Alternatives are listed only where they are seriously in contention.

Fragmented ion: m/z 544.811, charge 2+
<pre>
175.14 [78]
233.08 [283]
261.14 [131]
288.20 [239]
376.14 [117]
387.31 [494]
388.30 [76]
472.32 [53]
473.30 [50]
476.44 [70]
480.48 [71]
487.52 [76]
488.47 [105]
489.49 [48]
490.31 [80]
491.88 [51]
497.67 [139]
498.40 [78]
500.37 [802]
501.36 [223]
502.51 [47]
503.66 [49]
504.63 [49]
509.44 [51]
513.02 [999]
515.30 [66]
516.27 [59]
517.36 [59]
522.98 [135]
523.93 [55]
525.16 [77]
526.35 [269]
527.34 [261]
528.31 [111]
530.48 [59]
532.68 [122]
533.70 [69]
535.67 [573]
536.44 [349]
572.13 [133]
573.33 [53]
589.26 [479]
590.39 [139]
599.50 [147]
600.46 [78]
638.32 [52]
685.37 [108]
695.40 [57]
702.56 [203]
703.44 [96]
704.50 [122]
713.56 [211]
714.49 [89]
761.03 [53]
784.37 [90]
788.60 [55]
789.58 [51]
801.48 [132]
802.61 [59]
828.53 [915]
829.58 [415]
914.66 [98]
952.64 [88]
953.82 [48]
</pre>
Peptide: M(ox)IDNVIVIR - 99%
Calculated mass: 1087.6060 Da | Explained intensity: 56% | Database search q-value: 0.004 | Observed mass: 1087.607 Da | Specificity: one end was not made by the enzyme | Order not fixed by the main ion series: M1-I2
Annotated peaks:
<pre>
175.14 [78] [y1]
233.08 [283] [a2]
261.14 [131] [b2]
288.20 [239] [y2]
376.14 [117] [b3]
387.31 [494] [y3]
388.30 [76] [y3 13C]
472.32 [53] [b4-H2O]
473.30 [50] [?]
476.44 [70] [?]
480.48 [71] [?]
487.52 [76] [?]
488.47 [105] [?]
489.49 [48] [?]
490.31 [80] [b4]
491.88 [51] [?]
497.67 [139] [?]
498.40 [78] [?]
500.37 [802] [y4]
501.36 [223] [y4 13C]
502.51 [47] [?]
503.66 [49] [?]
504.63 [49] [?]
509.44 [51] [?]
513.02 [999] [?]
515.30 [66] [?]
516.27 [59] [?]
517.36 [59] [?]
522.98 [135] [?]
523.93 [55] [?]
525.16 [77] [?]
526.35 [269] [?]
527.34 [261] [?]
528.31 [111] [?]
530.48 [59] [?]
532.68 [122] [?]
533.70 [69] [?]
535.67 [573] [parent-H2O++]
536.44 [349] [?]
572.13 [133] [?]
573.33 [53] [?]
589.26 [479] [b5]
590.39 [139] [b5 13C]
599.50 [147] [y5]
600.46 [78] [?]
638.32 [52] [?]
685.37 [108] [b6-NH3]
695.40 [57] [?]
702.56 [203] [?]
703.44 [96] [?]
704.50 [122] [?]
713.56 [211] [y6]
714.49 [89] [y6 13C]
761.03 [53] [?]
784.37 [90] [b7-NH3]
788.60 [55] [?]
789.58 [51] [?]
801.48 [132] [b7]
802.61 [59] [b7 13C]
828.53 [915] [y7]
829.58 [415] [y7 13C]
914.66 [98] [b8]
952.64 [88] [?]
953.82 [48] [?]
</pre>

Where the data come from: Taxonomy: Clostridioides difficile 050-P50-2011. Sample details: material: cells (cytoplasmic proteome); genotype: wild type; treatment: high iron; dose: 15 µM iron; time: exponential growth phase; medium: Clostridium difficile minimal medium (CDMM). Proteolysis was carried out with trypsin. These are CID spectra acquired on LTQ Orbitrap Elite. Fragment masses are of low resolution, good to about 0.5 m/z.